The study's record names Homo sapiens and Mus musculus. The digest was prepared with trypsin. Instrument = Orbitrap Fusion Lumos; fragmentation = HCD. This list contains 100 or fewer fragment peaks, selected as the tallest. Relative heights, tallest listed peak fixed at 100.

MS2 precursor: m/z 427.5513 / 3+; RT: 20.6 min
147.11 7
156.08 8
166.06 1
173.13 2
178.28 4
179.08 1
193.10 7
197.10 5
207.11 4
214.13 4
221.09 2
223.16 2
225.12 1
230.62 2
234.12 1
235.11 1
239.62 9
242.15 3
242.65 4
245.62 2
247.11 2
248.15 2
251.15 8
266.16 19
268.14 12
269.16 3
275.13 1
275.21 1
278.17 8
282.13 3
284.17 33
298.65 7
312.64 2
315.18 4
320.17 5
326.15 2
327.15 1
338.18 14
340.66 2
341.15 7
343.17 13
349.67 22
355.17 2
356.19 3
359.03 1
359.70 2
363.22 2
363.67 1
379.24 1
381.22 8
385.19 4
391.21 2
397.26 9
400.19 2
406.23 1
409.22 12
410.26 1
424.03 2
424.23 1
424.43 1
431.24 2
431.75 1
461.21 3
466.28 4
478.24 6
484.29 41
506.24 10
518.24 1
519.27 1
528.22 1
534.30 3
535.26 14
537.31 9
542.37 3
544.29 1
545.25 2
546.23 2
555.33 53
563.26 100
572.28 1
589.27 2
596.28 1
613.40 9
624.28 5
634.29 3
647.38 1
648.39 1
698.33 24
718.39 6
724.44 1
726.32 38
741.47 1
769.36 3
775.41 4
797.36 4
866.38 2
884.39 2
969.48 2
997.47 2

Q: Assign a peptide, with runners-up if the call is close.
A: GREYGYASLHK
Match confidence: 99%

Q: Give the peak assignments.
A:
147.11,y1
193.10,internal-YG-CO
197.10,b2-NH3
207.11,internal-YA-CO
214.13,b2
221.09,internal-YG
223.16,internal-LH-CO
235.11,internal-YA
242.65,y4^2
251.15,internal-LH
266.16,y2-H2O
269.16,y5-H2O^2
278.17,y5^2
282.13,b5^2
284.17,y2
315.18,a3
320.17,internal-SLH-H2O
326.15,b3-NH3
338.18,internal-SLH
343.17,b3
359.70,y6^2
363.67,b6^2
379.24,y3-H2O
397.26,y3
409.22,internal-ASLH
466.28,y4-H2O
478.24,a4
484.29,y4
506.24,b4
535.26,a5
537.31,y5-H2O
545.25,b5-H2O
546.23,b5-NH3
555.33,y5
563.26,b5
698.33,a6
718.39,y6
726.32,b6
769.36,a7
775.41,y7
797.36,b7
866.38,b8-H2O
884.39,b8
969.48,a9
997.47,b9

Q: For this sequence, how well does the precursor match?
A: The m/z calculates to 427.5509, so the error is +0.9 ppm.